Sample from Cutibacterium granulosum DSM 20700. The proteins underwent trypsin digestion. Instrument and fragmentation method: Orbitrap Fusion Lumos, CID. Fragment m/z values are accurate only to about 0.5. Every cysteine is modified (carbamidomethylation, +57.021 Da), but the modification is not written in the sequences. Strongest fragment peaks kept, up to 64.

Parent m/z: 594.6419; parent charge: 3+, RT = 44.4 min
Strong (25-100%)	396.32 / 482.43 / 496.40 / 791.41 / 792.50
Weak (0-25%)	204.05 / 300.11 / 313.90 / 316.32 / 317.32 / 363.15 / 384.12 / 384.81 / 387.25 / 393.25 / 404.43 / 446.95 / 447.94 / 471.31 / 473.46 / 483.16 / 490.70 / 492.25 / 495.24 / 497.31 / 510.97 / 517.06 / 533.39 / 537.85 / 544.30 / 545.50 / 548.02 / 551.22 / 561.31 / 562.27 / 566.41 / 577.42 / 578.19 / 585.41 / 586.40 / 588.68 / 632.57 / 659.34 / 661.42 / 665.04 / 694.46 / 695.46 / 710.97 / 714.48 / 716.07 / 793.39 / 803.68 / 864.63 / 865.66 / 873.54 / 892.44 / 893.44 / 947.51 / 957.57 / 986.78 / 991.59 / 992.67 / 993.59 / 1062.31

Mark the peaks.
y3 +FAR at 393.25; y4 +V at 492.25; y6 +SD at 694.46; y7 +P at 791.41; y7²⁺ at 396.32; y9 +GV at 947.51; y10²⁺ +F at 548.02; b5 at 544.30; b9 at 892.44; b9²⁺ at 446.95; b10 +V at 991.59; b10²⁺ at 496.40; y7 isotope at 792.50; b9 isotope at 893.44; b10 isotope at 992.67

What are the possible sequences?
HIGHVSGFGVPSDVFAR
Assignment confidence: near certain
Also possible: n/a

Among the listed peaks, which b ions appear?
b5, b9 and b10.

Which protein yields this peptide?
Methionine--tRNA ligase (metG, U1EWJ4), residues 19 to 35.

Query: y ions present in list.
y3, y4, y6, y7, y9 and y10.